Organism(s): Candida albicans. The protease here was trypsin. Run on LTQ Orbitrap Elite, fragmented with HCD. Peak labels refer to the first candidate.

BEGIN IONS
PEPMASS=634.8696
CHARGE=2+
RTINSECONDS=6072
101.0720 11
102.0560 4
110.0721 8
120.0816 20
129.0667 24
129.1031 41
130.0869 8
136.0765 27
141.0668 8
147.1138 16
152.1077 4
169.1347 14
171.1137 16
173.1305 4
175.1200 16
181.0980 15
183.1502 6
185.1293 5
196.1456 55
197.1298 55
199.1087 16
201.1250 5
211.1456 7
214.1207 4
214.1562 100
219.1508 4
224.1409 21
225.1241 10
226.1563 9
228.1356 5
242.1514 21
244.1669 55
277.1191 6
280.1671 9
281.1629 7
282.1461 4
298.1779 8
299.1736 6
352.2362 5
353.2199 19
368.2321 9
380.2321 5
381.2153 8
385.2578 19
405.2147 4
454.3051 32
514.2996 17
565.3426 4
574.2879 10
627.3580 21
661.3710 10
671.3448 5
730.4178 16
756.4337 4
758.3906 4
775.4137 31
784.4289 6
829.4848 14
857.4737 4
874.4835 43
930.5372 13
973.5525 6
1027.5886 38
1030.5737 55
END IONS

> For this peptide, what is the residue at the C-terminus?
K, that is, lysine.

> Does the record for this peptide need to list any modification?
No.

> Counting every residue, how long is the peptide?
It contains 11 residues.

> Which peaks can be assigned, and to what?
a1: 101.0720
imm(E): 102.0560
imm(F): 120.0816
y1-H2O: 129.1031
y1-NH3: 130.0869
y1: 147.1138
a2: 214.1562
b2-H2O: 224.1409
b2-NH3: 225.1241
y2-H2O: 226.1563
b2: 242.1514
y2: 244.1669
int(PTV-H2O): 280.1671
int(PTV): 298.1779
y4: 454.3051
y9++: 514.2996
y5-H2O: 565.3426
int(PTVFE): 574.2879
int(PTVFEP): 671.3448
y6: 730.4178
y7: 829.4848
y8: 930.5372
y9: 1027.5886

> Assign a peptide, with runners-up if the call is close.
QLPTVFEPLPK
Reliability: high, 99%

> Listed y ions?
y1, y2, y4, y6, y7, y8 and y9.

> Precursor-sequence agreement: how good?
The computed m/z is 634.8661; the error is therefore +5.5 ppm.